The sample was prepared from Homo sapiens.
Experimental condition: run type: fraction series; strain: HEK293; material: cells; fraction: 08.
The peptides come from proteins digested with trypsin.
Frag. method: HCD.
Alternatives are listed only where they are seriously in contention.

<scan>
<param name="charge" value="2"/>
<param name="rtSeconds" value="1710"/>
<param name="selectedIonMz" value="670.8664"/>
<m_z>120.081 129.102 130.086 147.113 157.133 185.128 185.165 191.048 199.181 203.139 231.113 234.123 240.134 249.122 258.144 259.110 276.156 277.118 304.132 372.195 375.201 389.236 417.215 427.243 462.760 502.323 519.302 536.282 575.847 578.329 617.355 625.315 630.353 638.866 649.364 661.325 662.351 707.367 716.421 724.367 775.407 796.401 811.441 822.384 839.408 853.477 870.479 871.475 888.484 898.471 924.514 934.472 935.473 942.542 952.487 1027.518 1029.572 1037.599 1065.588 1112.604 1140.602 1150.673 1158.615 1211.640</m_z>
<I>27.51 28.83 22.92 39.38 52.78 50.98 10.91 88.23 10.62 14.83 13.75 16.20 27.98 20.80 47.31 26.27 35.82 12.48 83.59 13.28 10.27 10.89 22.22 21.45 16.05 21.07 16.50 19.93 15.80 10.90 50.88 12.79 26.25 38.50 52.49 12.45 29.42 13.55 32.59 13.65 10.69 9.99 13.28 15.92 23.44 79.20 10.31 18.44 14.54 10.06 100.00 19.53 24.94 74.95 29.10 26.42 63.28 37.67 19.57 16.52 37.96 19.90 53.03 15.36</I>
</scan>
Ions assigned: 129.10 = y(1)-H2O | 130.09 = y(1)-NH3 | 147.11 = y(1) | 157.13 = int LA-CO | 185.13 = int LA | 191.05 = b(1) | 240.13 = b(2)-CH4SO | 258.14 = y(2)-H2O | 276.16 = y(2) | 304.13 = b(2) | 389.24 = y(3) | 417.22 = b(3) | 427.24 = y(7) 2+ | 462.76 = y(8) 2+ | 502.32 = y(4) | 519.30 = y(9) 2+ | 575.85 = y(10) 2+ | 617.36 = y(5) | 625.32 = b(5) | 638.87 = p-CH4SO 2+ | 662.35 = p-NH3 2+ | 716.42 = y(6) | 775.41 = b(7)-CH4SO | 839.41 = b(7) | 853.48 = y(7) | 924.51 = y(8) | 934.47 = b(8)-H2O | 952.49 = b(8) | 1037.60 = y(9) | 1065.59 = b(9) | 1150.67 = y(10)
Call: [Carbamyl]-M[Oxidation]LLAHVDLIEK - 99%
Modified residues: carbamylation on the N-terminus and oxidation on M1
Formula: C59H101N15O18S
Calculated monoisotopic mass: 1339.7170 Da
Precursor mass error: +0.9 ppm
Explained intensity: 60%
Protein: DNA-directed RNA polymerases I, II, and III subunit RPABC5 (POLR2L, P62875)
Location: 48-58
Taxon: Homo sapiens
Observed mass: 1339.718 Da
Order not fixed by the main ion series: none